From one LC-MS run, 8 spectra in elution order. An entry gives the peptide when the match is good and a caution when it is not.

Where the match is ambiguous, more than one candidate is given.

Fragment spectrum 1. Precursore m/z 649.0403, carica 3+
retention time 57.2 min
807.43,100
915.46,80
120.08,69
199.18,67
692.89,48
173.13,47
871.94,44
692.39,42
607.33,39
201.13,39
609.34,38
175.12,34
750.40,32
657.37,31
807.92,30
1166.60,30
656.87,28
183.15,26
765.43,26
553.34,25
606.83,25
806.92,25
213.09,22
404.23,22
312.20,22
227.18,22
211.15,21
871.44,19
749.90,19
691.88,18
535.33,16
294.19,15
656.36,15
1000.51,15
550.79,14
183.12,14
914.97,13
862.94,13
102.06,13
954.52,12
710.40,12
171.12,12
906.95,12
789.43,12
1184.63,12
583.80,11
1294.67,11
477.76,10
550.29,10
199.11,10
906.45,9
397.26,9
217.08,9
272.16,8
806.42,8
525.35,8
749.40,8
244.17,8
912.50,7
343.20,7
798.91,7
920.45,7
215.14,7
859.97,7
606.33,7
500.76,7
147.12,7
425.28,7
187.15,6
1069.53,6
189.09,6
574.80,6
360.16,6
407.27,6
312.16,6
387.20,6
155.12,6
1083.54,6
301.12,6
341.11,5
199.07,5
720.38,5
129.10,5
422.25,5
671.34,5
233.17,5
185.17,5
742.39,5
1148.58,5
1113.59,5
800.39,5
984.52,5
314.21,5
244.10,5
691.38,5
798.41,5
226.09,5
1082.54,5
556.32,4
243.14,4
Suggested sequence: IIPLTLGAPDFPTPDHIK
ID confidence: 98%
Competing matches: n/a
Precursor mass error: +13.9 ppm | Observed mass: 1944.099 Da
Peak assignments: {"imm(F)": 120.08, "a(2)": 199.18, "y(6)-18": 692.39, "y(5)": 609.34, "y(10)": 1166.60, "internal PLTLGA": 553.34, "y(7)^2": 404.23, "internal PLT": 312.20, "b(2)": 227.18, "internal PLT-18": 294.19, "y(8)": 954.52, "y(6)": 710.40, "y(7)-18": 789.43, "y(10)^2": 583.80, "y(12)": 1294.67, "y(8)^2": 477.76, "y(3)": 397.26, "internal TLG": 272.16, "internal TLGA": 343.20, "y(16)^2": 859.97, "y(1)": 147.12, "internal IPLT": 425.28, "y(10)-18^2": 574.80, "internal PDF": 360.16, "y(1)-18": 129.10, "y(10)-18": 1148.58}

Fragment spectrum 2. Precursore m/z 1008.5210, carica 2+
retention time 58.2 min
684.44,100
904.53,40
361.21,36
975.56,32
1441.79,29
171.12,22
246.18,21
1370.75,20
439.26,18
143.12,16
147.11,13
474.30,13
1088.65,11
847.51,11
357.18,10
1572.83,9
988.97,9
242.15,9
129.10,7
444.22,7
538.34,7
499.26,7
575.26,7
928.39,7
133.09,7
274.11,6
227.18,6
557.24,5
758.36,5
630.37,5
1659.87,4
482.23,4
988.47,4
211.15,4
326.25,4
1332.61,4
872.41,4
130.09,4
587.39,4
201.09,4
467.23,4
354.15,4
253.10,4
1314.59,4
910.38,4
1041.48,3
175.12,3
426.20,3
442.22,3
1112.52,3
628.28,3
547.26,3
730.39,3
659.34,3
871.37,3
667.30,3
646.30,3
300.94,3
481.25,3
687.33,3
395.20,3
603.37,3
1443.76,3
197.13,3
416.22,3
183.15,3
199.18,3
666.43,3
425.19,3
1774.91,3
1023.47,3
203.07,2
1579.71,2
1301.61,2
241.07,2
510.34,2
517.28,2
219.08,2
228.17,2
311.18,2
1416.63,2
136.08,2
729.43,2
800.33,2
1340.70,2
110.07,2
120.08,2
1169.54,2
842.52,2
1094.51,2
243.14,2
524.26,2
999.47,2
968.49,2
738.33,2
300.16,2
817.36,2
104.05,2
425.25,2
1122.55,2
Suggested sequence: GLADSMANGQ[-17.0265]LAGYPLIDVK
ID confidence: 65%
Competing matches: GLADSMAN[-17.0265]GQLAGYPLIDVK 10%
Same sequence; the site is what is uncertain.
Observed mass: 2015.027 Da
Peak assignments for the first candidate: {"y(6)": 684.44, "y(8)": 904.53, "y(3)": 361.21, "y(9)": 975.56, "y(14)": 1441.79, "b(2)": 171.12, "y(2)": 246.18, "y(13)": 1370.75, "internal PLID": 439.26, "a(2)": 143.12, "y(1)": 147.11, "y(4)": 474.30, "y(10)": 1088.65, "y(7)": 847.51, "b(4)": 357.18, "y(15)": 1572.83, "b(3)": 242.15, "y(1)-18": 129.10, "b(5)": 444.22, "b(6)": 575.26, "b(10)": 928.39, "internal ADS": 274.11, "internal LI": 227.18, "b(6)-18": 557.24, "y(16)": 1659.87, "internal PL": 211.15, "b(14)": 1332.61, "y(1)-17": 130.09, "y(5)": 587.39, "b(14)-18": 1314.59, "b(10)-18": 910.38, "b(11)": 1041.48, "b(5)-18": 426.20, "b(12)": 1112.52, "b(7)-18": 628.28, "a(6)": 547.26, "b(7)": 646.30, "a(5)": 416.22, "internal PL-28": 183.15, "internal LI-28": 199.18, "y(6)-18": 666.43, "b(11)-18": 1023.47, "internal DS": 203.07, "internal SM": 219.08, "y(2)-18": 228.17, "imm(Y)": 136.08, "b(9)-17": 800.33, "b(13)": 1169.54, "b(12)-18": 1094.51, "internal LAD": 300.16, "b(9)": 817.36, "imm(M)": 104.05}

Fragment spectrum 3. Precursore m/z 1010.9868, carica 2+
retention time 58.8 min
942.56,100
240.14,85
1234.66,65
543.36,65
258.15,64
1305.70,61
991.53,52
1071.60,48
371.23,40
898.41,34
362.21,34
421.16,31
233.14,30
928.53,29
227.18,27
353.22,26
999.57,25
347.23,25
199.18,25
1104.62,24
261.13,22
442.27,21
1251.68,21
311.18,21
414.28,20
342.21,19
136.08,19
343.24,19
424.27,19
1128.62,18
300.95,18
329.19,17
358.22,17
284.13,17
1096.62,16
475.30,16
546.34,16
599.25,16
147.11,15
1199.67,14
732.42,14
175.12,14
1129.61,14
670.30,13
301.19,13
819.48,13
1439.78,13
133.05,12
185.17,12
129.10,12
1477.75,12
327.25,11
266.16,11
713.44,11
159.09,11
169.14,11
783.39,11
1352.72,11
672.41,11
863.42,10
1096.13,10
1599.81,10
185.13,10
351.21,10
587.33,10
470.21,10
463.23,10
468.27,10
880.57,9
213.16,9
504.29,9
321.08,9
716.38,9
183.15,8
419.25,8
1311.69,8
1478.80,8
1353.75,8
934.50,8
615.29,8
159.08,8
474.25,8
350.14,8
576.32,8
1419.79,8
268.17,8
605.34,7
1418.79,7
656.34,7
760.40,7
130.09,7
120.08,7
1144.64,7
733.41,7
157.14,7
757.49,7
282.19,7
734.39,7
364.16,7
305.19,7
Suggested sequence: M[+15.9949]LC[+57.0215]C[+57.0215]STFLGDFEPVSIK selected as M+1
ID confidence: 90%
Competing matches: n/a
Observed mass: 2019.959 Da (M+1 peak)
Peak assignments: {"y(11)-17": 1234.66, "y(5)": 543.36, "y(9)": 991.53, "b(3)": 421.16, "a(2)": 233.14, "y(3)": 347.23, "y(10)": 1104.62, "b(2)": 261.13, "y(11)": 1251.68, "y(1)": 147.11, "y(7)": 819.48, "y(13)": 1439.78, "imm(C(cam))": 133.05, "y(1)-18": 129.10, "y(12)": 1352.72, "y(6)": 672.41, "y(14)": 1599.81, "y(8)": 934.50, "y(1)-17": 130.09, "imm(F)": 120.08}

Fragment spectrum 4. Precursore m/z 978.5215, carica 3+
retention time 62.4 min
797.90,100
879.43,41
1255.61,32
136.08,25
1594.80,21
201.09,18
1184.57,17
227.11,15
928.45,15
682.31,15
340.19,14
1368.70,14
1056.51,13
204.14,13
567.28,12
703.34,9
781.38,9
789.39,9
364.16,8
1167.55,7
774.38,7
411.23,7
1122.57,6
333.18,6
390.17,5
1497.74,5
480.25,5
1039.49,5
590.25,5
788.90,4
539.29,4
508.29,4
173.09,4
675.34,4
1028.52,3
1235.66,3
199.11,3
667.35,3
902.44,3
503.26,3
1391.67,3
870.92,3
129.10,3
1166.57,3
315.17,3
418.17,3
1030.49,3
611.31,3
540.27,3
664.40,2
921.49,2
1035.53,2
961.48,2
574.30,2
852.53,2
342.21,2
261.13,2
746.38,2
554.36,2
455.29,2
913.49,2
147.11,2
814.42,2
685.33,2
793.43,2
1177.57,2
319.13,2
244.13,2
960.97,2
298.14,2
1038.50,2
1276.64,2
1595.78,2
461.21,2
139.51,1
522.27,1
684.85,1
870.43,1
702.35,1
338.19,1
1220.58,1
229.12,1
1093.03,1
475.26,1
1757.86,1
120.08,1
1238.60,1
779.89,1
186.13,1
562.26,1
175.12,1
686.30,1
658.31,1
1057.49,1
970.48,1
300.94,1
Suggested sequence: EVLLVANIGSPGDM[+15.9949]EGVISNGAEGVGLYR selected as M+1
ID confidence: 70%
Competing matches: EVLLVANIGSP[+15.9949]GDMEGVISNGAEGVGLYR selected as M+1 15%
Same sequence; the site is what is uncertain.
Observed mass: 2932.543 Da (M+1 peak)
Peak assignments for the first candidate: {"imm(Y)": 136.08, "y(11)": 1122.57, "y(4)": 508.29, "y(12)": 1235.66, "y(6)": 664.40, "y(9)": 921.49, "y(10)": 1035.53, "b(8)": 852.53, "b(3)": 342.21, "b(5)": 554.36, "b(4)": 455.29, "y(7)": 793.43, "y(2)": 338.19, "b(2)": 229.12, "y(1)": 175.12}

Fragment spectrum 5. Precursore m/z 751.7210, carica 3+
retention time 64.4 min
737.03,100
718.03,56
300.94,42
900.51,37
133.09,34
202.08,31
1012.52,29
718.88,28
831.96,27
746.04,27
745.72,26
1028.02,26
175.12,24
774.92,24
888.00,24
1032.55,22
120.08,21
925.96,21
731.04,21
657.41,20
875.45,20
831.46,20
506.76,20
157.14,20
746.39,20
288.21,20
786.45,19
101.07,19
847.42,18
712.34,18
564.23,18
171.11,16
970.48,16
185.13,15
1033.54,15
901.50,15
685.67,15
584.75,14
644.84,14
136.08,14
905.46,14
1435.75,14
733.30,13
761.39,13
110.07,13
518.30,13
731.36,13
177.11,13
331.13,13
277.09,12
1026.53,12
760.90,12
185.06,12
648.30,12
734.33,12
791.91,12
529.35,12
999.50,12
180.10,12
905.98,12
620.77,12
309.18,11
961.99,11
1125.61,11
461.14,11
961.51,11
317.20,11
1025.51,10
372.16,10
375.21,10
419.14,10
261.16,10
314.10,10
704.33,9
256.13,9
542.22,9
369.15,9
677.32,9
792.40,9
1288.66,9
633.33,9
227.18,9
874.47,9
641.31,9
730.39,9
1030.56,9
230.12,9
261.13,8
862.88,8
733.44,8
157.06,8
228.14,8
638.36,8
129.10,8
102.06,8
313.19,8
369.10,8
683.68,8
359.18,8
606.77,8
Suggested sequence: SNEM[+15.9949]LLIFYLHELDTEIR selected as M+1
ID confidence: 99%
Competing matches: n/a
Observed mass: 2252.141 Da (M+1 peak)
Peak assignments: {"b(2)": 202.08, "y(8)": 1012.52, "y(13)^2 M+1": 831.96, "p-17^3": 745.72, "y(1)": 175.12, "y(12)^2": 774.92, "y(14)^2": 888.00, "imm(F)": 120.08, "y(7)": 875.45, "y(13)^2": 831.46, "y(8)^2": 506.76, "y(2)": 288.21, "y(10)^2": 644.84, "imm(Y)": 136.08, "y(11)": 1435.75, "imm(H)": 110.07, "y(4)": 518.30, "b(3)": 331.13, "b(2)-17": 185.06, "y(9)": 1125.61, "b(4)-17": 461.14, "y(15)^2": 961.51, "b(3)-17": 314.10, "b(6)": 704.33, "y(10)": 1288.66, "y(5)": 633.33, "imm(E)": 102.06}

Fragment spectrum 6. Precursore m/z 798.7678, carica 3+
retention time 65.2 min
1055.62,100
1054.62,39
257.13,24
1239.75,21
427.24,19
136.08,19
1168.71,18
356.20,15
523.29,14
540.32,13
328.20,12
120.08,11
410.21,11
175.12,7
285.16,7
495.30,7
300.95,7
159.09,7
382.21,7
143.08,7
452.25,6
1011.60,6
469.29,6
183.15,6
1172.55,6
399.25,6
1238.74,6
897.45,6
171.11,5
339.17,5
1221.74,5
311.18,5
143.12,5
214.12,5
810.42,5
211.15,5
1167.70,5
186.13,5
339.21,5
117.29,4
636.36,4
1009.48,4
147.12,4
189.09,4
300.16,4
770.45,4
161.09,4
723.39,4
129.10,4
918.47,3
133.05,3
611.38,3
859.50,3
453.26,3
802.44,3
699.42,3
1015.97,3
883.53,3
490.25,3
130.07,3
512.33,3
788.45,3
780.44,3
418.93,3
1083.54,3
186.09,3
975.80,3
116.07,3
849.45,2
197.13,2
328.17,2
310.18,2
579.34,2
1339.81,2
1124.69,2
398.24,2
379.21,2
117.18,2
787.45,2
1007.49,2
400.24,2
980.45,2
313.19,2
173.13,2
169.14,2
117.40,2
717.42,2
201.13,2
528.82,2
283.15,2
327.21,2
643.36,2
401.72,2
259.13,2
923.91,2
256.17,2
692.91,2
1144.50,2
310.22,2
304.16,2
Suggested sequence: KYEIDSLC[+57.0215]YPIQLAYLLYK selected as M+1
ID confidence: 90%
Competing matches: n/a
Observed mass: 2393.282 Da (M+1 peak)
Peak assignments: {"imm(Y)": 136.08, "y(8)": 1011.60, "b(9)": 1172.55, "y(10)": 1221.74, "b(8)": 1009.48, "y(1)": 147.12, "y(6)": 770.45, "y(1)-18": 129.10, "imm(C(cam))": 133.05, "y(10)^2": 611.38, "y(5)": 699.42, "y(7)": 883.53, "b(7)": 849.45, "y(2)": 310.18, "y(9)": 1124.69, "y(11)^2": 692.91}

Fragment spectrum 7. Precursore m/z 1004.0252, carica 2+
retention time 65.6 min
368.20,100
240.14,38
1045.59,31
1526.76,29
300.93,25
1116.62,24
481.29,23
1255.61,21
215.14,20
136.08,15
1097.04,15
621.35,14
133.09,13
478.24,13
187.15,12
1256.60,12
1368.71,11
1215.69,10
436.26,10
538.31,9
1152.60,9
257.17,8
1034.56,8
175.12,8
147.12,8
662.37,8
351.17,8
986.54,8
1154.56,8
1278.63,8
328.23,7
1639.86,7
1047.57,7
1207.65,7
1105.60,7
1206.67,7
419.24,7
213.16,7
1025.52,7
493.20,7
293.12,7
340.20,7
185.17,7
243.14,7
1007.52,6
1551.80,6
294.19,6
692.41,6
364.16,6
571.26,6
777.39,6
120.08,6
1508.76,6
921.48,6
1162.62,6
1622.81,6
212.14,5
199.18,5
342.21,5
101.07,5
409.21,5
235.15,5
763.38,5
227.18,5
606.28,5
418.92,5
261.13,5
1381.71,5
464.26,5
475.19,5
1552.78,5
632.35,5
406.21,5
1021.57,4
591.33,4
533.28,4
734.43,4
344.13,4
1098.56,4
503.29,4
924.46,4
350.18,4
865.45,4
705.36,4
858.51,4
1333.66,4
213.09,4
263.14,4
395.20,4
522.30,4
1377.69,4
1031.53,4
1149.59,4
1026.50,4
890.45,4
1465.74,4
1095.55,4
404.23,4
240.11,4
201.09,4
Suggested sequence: [+26.0157]-VNQIGTLTETFDAIEMAK
ID confidence: 85%
Competing matches: n/a
Precursor mass error: +16.3 ppm | Observed mass: 2006.036 Da
Peak assignments: {"b(3)": 368.20, "b(2)": 240.14, "y(14)": 1526.76, "b(4)": 481.29, "y(11)": 1255.61, "b(6)-18": 621.35, "y(4)": 478.24, "y(12)": 1368.71, "b(5)": 538.31, "y(1)": 147.12, "y(6)": 662.37, "b(3)-17": 351.17, "y(10)": 1154.56, "y(15)": 1639.86, "y(9)": 1025.52, "internal ETFD": 493.20, "a(3)": 340.20, "y(9)-18": 1007.52, "internal TFD": 364.16, "y(7)": 777.39, "imm(F)": 120.08, "y(14)-18": 1508.76, "y(15)-17": 1622.81, "a(2)": 212.14, "imm(Q)": 101.07, "b(4)-17": 464.26, "y(5)": 591.33, "b(7)-18": 734.43, "y(8)": 924.46}

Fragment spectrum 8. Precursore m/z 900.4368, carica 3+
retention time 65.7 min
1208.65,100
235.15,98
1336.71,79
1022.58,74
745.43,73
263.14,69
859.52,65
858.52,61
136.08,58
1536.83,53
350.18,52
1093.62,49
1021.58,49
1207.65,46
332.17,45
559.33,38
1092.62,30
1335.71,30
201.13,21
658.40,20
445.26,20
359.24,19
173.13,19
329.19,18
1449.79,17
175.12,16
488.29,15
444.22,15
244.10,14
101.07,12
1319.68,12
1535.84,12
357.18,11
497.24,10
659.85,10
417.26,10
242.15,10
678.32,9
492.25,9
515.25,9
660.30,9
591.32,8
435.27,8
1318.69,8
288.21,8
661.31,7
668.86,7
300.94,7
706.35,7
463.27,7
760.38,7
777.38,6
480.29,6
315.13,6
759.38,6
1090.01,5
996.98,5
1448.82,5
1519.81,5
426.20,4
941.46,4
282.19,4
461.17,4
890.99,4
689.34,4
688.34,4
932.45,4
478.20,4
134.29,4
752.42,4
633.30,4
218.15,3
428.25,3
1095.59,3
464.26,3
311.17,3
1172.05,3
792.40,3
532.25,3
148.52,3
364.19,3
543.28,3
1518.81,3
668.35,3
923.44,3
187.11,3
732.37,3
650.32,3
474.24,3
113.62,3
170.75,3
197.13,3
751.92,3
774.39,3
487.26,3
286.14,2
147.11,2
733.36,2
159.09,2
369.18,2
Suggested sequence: AGLDYWESVNLSMHDSLDELFEK selected as M+1
ID confidence: 35%
Competing matches: n/a
Observed mass: 2698.289 Da (M+1 peak)
Peak assignments: {"imm(Y)": 136.08, "a(4)": 329.19, "a(2)": 101.07, "b(4)": 357.18, "b(3)": 242.15, "y(18)^2": 1090.01, "y(17)^2": 996.98, "y(16)^2": 932.45, "y(1)": 147.11, "imm(W)": 159.09}

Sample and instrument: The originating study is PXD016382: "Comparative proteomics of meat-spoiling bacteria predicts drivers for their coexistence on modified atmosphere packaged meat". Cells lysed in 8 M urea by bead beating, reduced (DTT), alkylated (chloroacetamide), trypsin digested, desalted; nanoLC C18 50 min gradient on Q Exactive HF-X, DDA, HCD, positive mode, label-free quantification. Recorded for this sample: material: bacterial cells; medium: meat simulation medium; time: exponential growth phase. The proteins were cleaved with trypsin. The fragmentation method was HCD, and the measurements were made on Q Exactive HF-X.